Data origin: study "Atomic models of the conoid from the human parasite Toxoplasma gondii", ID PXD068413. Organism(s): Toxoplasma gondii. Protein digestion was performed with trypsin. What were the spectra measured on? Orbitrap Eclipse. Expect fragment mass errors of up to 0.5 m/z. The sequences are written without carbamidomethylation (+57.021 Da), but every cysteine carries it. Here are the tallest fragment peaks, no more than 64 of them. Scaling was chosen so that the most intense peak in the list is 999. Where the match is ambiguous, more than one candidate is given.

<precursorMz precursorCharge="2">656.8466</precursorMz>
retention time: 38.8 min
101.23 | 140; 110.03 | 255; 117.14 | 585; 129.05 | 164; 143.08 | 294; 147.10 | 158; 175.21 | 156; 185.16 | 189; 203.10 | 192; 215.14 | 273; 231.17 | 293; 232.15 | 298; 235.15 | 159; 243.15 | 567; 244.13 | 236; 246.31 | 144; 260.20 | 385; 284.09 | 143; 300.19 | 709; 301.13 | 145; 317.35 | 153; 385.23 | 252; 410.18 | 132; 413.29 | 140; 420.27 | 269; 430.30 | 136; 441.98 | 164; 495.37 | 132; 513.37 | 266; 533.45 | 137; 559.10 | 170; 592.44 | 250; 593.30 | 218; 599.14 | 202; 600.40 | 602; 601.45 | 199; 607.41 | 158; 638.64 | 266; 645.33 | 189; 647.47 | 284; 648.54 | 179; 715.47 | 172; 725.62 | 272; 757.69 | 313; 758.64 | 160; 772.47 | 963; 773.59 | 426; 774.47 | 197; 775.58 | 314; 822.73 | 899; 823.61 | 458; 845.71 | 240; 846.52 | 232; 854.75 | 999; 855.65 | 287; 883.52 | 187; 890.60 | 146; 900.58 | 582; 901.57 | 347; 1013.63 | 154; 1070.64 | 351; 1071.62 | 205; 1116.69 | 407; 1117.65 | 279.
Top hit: LEGLQGDSPVAAR
Assignment confidence: 99%
Theoretical neutral mass: 1311.6783 Da; Precursor error: +0.3 ppm; Intensity explained: 38%; Cleavages seen: 10 of 12; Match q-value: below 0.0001; Source protein: CDP-alcohol phosphatidyltransferase superfamily protein (TGME49_257510, A0A125YG25); Residues: 427-439; Neutral mass: 1311.679 Da; Residues whose order the peaks leave open: L1-E2, P9-V10
Assigned peaks: y1 (175.21); y2 (246.31); y3 (317.35); y5 (513.37); y6 (600.40); y7 (715.47); y8 (772.47); y9 (900.58); y10 (1013.63); y11 (1070.64); b2 (243.15); b3 (300.19); b4 (413.29); y5-H2O (495.37); y9-NH3 (883.52); a2 (215.14); a4 (385.23); y6 M+1 (601.45); y8 M+1 (773.59); y9 M+1 (901.57); y11 M+1 (1071.62)